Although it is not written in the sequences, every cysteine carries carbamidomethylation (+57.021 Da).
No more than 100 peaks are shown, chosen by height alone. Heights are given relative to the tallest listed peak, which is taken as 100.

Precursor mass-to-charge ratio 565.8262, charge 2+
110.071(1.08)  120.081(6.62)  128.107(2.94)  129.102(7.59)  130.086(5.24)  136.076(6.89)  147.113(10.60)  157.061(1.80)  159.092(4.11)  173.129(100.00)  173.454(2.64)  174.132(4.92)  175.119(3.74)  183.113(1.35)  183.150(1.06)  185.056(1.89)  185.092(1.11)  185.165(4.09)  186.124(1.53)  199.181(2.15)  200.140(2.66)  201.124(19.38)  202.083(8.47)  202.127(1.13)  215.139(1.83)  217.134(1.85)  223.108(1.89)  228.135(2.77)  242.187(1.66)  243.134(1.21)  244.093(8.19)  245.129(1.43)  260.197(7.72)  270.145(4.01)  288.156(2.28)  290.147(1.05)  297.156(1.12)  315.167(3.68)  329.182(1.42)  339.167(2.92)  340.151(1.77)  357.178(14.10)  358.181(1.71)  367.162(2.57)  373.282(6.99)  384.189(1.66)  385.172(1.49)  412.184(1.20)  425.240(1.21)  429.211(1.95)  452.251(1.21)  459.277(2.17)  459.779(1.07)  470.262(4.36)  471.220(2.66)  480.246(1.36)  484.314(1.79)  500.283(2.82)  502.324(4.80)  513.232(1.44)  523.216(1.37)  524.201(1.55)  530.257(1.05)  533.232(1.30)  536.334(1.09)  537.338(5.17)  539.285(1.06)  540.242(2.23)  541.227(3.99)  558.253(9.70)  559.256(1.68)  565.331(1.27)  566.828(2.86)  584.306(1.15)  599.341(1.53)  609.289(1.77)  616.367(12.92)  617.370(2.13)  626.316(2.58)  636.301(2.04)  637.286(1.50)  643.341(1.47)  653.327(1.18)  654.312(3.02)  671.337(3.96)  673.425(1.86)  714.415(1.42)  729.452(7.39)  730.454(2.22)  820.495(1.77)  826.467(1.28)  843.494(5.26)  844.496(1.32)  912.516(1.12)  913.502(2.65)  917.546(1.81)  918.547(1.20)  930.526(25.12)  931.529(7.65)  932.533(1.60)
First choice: SLSNINELLK [0.99]
Calculated mass: 1129.6343 Da
Precursor mass error: +3.1 ppm
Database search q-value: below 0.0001
From protein: DNA protecting protein DprA (dprA, D5RCN2)
Neutral mass: 1129.638 Da
Residues whose order the peaks leave open: S1-L2
Annotated peaks: 129.102 y_1-H2O, 130.086 y_1-NH3, 147.113 y_1, 173.129 a_2, 174.132 a_2 M+1, 183.113 b_2-H2O, 200.140 internal NI-CO, 201.124 b_2, 202.083 internal SN, 202.127 b_2 M+1, 215.139 internal EL-CO, 228.135 internal NI, 242.187 y_2-H2O, 243.134 internal EL, 244.093 internal NE, 260.197 y_2, 270.145 b_3-H2O, 288.156 b_3, 297.156 internal LSN-H2O, 315.167 internal LSN, 339.167 internal INE-H2O, 357.178 internal INE, 358.181 internal INE M+1, 373.282 y_3, 384.189 b_4-H2O, 385.172 b_4-NH3, 429.211 internal SNIN, 470.262 internal INEL, 471.220 internal NINE, 484.314 y_4-H2O, 502.324 y_4, 599.341 y_5-NH3, 616.367 y_5, 617.370 y_5 M+1, 729.452 y_6, 730.454 y_6 M+1, 826.467 y_7-NH3, 843.494 y_7, 844.496 y_7 M+1, 912.516 y_8-H2O, 913.502 y_8-NH3, 930.526 y_8, 931.529 y_8 M+1, 932.533 y_8 M+2

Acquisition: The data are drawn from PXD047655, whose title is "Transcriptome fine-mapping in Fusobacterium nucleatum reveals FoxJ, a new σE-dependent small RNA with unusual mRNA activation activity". Sample from Fusobacterium nucleatum subsp. nucleatum ATCC 23726. Sample details: strain: ATCC 23726; material: cells; genome: NZ_CP028109.1. Digestion was done with trypsin. Peptides were fragmented with HCD and the spectra were recorded on Orbitrap Fusion.